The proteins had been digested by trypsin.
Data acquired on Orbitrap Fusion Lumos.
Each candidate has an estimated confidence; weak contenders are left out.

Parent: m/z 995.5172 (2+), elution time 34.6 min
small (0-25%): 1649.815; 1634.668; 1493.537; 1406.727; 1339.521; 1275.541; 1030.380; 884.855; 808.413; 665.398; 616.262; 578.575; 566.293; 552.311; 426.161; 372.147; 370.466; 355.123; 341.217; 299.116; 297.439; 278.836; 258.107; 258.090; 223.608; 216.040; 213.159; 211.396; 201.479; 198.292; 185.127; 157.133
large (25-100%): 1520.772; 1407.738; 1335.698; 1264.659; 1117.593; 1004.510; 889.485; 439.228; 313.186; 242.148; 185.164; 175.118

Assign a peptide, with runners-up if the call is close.
1. VIQENAAFLDSHIIYTR - very strong

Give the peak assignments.
889.49 is y(7) | 1264.66 is y(10) | 1335.70 is y(11) | 1004.51 is y(8) | 1117.59 is y(9) | 1520.77 is y(13) | 439.23 is y(3) | 185.16 is a(2) | 175.12 is y(1) | 242.15 is int IQ | 1407.74 is y(12) M+1 | 552.31 is y(4) | 1649.82 is y(14) | 1406.73 is y(12) | 665.40 is y(5) | 258.11 is int QE | 341.22 is b(3) | 213.16 is b(2) | 566.29 is b(5)-H2O | 372.15 is int QEN